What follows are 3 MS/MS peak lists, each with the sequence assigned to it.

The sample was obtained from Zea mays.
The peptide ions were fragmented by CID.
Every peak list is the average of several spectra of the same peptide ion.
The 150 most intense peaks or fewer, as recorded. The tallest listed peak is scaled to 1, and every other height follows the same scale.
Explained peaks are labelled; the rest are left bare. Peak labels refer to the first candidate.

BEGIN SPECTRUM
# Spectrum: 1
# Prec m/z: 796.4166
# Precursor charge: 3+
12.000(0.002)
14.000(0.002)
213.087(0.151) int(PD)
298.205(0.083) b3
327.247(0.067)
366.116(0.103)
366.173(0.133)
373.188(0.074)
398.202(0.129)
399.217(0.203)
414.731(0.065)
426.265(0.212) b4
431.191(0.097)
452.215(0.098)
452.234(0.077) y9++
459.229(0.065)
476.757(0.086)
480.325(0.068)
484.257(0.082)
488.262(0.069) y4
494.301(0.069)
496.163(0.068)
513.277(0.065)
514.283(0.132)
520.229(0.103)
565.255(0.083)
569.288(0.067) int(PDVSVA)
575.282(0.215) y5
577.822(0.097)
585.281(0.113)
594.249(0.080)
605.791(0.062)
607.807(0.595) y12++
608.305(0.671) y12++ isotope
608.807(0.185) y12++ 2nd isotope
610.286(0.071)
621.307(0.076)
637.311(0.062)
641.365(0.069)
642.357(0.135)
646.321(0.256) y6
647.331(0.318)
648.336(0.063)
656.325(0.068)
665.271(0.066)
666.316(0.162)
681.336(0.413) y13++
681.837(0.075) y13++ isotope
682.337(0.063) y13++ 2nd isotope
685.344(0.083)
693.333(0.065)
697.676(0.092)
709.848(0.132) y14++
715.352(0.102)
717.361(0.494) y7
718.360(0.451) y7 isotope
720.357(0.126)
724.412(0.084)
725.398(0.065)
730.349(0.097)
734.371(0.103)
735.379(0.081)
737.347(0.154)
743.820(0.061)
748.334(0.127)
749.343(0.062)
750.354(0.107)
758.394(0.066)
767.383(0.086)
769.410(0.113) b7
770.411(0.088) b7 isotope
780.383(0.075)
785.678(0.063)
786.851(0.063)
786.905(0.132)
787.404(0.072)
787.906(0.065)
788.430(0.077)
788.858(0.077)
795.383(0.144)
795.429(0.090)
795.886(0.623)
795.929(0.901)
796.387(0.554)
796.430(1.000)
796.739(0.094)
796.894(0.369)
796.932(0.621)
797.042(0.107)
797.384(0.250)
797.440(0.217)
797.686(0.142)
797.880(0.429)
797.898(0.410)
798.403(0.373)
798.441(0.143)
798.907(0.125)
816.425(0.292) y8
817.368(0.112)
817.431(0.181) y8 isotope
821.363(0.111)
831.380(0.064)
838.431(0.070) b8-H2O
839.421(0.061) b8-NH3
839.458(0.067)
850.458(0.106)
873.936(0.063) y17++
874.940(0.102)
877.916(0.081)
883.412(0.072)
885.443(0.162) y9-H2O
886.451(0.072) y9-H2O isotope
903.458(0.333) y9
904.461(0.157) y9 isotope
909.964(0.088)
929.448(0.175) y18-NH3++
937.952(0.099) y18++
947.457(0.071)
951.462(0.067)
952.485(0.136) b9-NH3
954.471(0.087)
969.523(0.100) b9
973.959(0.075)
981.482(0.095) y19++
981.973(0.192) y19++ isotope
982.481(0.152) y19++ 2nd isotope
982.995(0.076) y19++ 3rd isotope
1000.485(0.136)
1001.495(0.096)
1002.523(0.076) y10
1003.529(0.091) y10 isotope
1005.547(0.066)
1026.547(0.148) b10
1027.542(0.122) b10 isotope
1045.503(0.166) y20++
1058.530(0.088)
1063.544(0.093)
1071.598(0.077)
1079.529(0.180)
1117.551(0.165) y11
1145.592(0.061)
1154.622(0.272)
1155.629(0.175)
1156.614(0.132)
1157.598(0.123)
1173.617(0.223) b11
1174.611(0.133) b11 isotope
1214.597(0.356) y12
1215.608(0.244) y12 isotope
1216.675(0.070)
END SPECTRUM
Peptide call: LALQSQQSLGFPDVSVAASFGHK (prob. 99%)
Chemical formula: C107H167N29O33
Calculated monoisotopic mass: 2386.2281 Da
Cleavages seen: 16 of 22

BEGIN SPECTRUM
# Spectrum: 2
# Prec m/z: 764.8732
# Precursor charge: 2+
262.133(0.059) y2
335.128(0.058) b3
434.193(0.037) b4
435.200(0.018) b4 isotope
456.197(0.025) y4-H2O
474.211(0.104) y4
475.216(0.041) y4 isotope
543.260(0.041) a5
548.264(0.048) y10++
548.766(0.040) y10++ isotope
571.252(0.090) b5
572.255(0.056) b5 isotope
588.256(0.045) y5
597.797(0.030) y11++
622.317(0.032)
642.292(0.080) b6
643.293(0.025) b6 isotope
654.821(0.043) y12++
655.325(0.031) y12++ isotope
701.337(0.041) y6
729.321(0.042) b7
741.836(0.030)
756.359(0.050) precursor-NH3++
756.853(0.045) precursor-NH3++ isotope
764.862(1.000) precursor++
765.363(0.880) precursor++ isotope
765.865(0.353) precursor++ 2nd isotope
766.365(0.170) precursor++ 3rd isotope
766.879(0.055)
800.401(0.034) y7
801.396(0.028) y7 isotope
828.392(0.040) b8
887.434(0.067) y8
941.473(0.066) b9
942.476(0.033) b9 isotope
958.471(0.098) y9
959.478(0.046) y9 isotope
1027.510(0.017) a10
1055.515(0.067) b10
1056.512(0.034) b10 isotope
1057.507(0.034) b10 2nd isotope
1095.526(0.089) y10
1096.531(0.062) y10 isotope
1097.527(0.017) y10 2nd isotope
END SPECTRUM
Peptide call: GYNVHASVLNPDDK (prob. 99%)
Chemical formula: C66H101N19O23
Calculated monoisotopic mass: 1527.7318 Da
Cleavages seen: 10 of 13

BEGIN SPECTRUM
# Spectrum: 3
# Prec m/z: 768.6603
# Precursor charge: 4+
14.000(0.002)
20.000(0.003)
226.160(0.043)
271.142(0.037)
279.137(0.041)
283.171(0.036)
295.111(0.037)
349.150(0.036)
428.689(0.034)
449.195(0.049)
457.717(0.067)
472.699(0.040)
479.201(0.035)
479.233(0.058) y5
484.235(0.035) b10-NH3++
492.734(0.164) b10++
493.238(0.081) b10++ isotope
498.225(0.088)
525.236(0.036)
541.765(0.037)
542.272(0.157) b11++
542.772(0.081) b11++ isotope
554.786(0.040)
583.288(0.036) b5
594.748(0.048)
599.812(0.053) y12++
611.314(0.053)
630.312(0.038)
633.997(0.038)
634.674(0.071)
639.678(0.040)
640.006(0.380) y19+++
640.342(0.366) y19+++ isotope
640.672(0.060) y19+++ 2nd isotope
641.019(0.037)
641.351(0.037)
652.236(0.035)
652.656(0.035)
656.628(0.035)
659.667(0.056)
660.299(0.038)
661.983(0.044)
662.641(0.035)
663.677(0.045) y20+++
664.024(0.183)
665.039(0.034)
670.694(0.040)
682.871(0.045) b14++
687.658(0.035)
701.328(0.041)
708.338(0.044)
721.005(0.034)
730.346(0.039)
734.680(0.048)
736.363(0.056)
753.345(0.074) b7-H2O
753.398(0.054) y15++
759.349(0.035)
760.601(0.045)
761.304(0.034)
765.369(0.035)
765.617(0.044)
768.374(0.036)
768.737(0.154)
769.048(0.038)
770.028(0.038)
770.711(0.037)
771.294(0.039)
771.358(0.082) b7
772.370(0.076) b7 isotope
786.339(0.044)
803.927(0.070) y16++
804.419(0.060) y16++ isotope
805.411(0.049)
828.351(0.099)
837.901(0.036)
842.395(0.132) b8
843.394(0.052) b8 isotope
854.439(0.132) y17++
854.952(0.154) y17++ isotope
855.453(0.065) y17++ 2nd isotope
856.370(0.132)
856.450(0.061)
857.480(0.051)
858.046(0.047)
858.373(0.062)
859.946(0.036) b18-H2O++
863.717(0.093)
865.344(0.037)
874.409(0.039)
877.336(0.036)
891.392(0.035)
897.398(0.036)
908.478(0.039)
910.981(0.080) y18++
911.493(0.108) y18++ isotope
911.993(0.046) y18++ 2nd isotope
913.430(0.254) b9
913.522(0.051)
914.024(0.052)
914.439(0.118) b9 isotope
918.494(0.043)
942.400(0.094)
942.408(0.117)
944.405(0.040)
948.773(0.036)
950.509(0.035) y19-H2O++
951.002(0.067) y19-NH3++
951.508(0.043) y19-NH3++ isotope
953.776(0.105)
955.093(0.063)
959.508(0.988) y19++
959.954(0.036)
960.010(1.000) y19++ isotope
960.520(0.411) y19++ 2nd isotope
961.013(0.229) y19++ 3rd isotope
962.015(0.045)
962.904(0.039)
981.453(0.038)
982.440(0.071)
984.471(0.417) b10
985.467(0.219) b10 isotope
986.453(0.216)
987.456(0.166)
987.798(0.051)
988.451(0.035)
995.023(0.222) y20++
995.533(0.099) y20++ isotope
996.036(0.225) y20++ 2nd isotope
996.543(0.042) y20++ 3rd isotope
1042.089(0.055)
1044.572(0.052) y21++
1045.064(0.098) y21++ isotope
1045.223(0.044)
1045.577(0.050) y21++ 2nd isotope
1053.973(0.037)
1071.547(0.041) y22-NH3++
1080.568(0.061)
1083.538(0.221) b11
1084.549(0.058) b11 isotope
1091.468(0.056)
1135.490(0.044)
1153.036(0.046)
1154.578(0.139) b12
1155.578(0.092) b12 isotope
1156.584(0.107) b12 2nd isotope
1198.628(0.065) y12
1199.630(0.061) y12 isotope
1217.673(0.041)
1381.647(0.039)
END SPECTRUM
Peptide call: KPPEMTSAAAVAPLTTIGHPNAPIVQSTSGK (prob. 90%)
Chemical formula: C134H223N37O43S
Calculated monoisotopic mass: 3070.6121 Da
Cleavages seen: 13 of 30